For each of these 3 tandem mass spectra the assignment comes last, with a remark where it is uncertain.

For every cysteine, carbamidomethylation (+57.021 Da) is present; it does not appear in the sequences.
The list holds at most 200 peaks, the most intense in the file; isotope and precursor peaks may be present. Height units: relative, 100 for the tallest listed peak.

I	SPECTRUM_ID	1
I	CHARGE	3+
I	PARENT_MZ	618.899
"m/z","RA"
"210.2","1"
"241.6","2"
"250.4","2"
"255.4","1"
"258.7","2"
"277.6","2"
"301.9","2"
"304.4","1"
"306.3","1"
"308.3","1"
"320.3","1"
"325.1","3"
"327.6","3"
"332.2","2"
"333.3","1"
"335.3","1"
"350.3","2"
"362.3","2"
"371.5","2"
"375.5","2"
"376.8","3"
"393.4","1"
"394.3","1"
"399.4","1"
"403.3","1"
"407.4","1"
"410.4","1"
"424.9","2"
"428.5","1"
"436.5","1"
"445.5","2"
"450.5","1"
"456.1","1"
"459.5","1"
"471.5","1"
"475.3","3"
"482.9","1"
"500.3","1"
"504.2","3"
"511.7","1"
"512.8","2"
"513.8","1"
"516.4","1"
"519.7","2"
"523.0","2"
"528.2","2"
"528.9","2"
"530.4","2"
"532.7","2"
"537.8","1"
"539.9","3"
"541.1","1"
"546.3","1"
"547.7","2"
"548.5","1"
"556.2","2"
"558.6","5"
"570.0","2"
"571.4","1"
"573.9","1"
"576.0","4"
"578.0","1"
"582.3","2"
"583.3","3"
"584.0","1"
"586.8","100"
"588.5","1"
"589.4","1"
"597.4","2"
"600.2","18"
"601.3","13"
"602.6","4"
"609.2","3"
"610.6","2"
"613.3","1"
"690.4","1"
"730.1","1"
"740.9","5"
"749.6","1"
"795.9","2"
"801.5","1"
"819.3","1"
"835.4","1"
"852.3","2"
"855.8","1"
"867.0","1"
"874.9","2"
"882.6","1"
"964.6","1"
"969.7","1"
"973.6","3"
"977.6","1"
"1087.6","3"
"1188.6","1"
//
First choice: unknown

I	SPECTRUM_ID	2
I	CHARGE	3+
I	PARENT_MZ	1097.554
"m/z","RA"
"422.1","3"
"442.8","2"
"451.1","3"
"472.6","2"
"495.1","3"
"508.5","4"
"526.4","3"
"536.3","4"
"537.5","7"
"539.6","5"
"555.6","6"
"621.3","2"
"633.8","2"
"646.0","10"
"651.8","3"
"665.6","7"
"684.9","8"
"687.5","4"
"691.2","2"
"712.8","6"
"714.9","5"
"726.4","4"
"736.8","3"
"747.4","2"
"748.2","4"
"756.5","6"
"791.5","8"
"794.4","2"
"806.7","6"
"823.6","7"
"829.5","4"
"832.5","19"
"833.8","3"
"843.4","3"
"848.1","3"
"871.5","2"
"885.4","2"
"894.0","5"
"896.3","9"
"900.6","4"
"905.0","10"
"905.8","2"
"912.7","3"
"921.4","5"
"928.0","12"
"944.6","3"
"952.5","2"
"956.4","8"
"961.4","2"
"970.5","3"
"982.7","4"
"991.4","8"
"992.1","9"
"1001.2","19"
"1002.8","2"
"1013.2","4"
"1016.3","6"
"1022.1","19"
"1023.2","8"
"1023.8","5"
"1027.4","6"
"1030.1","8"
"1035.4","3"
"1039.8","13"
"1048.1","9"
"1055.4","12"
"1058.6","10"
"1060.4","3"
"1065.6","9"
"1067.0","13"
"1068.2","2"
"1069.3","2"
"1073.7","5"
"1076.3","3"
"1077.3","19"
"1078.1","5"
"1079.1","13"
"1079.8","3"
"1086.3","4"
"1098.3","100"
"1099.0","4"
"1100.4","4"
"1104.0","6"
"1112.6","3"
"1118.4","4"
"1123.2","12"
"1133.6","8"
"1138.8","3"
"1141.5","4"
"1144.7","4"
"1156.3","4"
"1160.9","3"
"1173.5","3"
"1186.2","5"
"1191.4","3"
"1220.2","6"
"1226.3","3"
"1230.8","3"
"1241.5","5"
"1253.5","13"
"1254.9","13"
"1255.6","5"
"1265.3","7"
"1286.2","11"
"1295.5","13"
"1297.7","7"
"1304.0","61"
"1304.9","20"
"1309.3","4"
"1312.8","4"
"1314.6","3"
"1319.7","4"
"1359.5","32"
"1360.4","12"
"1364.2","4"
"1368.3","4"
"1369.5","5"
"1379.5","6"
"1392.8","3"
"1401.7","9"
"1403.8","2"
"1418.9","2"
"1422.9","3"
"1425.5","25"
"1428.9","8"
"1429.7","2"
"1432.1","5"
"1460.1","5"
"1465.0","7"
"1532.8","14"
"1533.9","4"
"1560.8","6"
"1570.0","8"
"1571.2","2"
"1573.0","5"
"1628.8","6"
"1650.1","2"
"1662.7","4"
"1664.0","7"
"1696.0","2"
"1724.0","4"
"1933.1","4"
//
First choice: IISQLEPEVLS(ph)PIKPADDQ(deam)LSLSDLDM(ox)VK
Chance of being right: 99%
From protein: Mitogen-activated protein kinase kinase 2 (MKK2, Q9S7U9); Residues: 46-74; Order taken from the database: S3-Q4, L5-E6, E8-V9, L10-S11, P12-I13, P15-D17, D18-D24, L25-V28
Fragment matches: [(621.3, "y5"), (832.5, "y15^2"), (896.3, "y16^2"), (956.4, "b17^2"), (1001.2, "y18^2"), (1022.1, "y27^3"), (1141.5, "y20^2"), (1255.6, "y22^2"), (1304.0, "y23^2"), (1319.7, "y24-98^2"), (1401.7, "b13-98"), (1425.5, "y25^2"), (1532.8, "y27^2"), (1573.0, "b28^2")]

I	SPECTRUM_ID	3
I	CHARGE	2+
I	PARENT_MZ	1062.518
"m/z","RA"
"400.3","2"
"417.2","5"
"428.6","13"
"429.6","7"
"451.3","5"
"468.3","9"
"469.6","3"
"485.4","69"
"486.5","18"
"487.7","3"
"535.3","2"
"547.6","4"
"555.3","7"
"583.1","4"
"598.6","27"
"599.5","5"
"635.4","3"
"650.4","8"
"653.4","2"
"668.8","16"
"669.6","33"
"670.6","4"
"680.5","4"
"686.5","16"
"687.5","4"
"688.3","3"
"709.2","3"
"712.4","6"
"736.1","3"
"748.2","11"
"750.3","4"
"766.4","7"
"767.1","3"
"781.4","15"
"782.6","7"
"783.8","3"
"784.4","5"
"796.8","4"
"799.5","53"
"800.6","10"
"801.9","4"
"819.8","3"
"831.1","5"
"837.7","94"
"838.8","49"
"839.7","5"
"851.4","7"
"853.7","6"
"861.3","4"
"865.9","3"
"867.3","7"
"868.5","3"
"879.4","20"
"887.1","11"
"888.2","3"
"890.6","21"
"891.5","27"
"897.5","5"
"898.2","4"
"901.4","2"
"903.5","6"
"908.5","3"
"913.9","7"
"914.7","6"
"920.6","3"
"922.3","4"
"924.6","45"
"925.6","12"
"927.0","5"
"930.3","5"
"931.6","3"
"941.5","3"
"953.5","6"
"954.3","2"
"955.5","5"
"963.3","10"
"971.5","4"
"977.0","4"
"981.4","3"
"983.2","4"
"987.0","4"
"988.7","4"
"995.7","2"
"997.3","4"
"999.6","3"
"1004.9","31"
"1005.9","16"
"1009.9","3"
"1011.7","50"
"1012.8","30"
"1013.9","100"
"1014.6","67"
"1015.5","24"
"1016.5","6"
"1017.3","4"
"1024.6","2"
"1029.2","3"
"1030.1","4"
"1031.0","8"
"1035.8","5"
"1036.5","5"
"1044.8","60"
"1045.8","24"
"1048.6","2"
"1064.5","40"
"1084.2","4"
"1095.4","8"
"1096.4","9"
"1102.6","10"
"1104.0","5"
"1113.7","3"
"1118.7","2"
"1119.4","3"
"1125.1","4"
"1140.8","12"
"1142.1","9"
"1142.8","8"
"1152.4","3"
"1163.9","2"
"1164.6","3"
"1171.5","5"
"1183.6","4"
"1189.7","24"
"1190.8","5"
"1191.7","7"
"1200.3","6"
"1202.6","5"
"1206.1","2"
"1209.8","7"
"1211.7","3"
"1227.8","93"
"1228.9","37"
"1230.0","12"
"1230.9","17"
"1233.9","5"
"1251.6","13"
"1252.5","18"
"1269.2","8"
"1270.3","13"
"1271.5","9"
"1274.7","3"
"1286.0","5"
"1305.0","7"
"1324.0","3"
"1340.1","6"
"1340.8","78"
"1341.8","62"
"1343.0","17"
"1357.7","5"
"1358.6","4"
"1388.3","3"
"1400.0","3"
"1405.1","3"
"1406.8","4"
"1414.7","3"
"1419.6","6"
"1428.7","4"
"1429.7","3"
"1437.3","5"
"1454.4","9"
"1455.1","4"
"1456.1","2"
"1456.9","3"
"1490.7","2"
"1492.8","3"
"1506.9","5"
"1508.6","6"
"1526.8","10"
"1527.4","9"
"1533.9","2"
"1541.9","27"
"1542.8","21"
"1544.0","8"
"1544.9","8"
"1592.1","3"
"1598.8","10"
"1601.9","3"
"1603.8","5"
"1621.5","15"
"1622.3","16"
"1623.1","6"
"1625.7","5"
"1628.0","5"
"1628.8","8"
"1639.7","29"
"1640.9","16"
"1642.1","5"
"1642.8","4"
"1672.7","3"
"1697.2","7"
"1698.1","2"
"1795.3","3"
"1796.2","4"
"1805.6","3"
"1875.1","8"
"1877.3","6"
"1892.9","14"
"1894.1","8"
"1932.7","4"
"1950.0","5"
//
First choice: SLSES(ph)SIISESSPAALGPVGR
Chance of being right: 40%
Close rivals: S(ph)LSESSIISESSPAALGPVGR, 30%; SLS(ph)ESSIISESSPAALGPVGR, 15%; SLSESS(ph)IISESSPAALGPVGR, 15%
Positional isomers that this scan does not fully resolve.
From protein: Phosphoinositide phosphatase SAC2 (SAC2, Q94A27); Residues: 642-662
Fragment matches for the first candidate: [(417.2, "b4"), (428.6, "y4"), (468.3, "y5-17"), (485.4, "y5"), (486.5, "y5 13C"), (598.6, "y6"), (599.5, "y6 13C"), (653.4, "b6-18"), (669.6, "y7"), (670.6, "y7 13C"), (686.5, "b7-98"), (687.5, "b7-98 13C"), (766.4, "b7-18"), (784.4, "b7"), (799.5, "b8-98"), (800.6, "b8-98 13C"), (837.7, "y9"), (838.8, "y9 13C"), (879.4, "b8-18"), (897.5, "b8"), (924.6, "y10"), (925.6, "y10 13C"), (1011.7, "y11"), (1012.8, "y11 13C"), (1013.9, "prec-98^2"), (1102.6, "b11-98"), (1113.7, "b10"), (1140.8, "y12"), (1189.7, "b12-98"), (1190.8, "b12-98 13C"), (1209.8, "y13-18"), (1227.8, "y13"), (1228.9, "y13 13C"), (1340.8, "y14"), (1341.8, "y14 13C"), (1357.7, "b14-98"), (1358.6, "b14-98 13C"), (1428.7, "b15-98"), (1429.7, "b15-98 13C"), (1526.8, "b15"), (1541.9, "b16-98"), (1542.8, "b16-98 13C"), (1598.8, "b17-98"), (1639.7, "b16"), (1875.1, "b19-18"), (1892.9, "b19"), (1894.1, "b19 13C"), (1950.0, "b20")]

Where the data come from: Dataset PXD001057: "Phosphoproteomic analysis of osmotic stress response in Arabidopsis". organism=Arabidopsis thaliana. The data come from LTQ Orbitrap. MS2 resolution: low (0.5 m/z tolerance).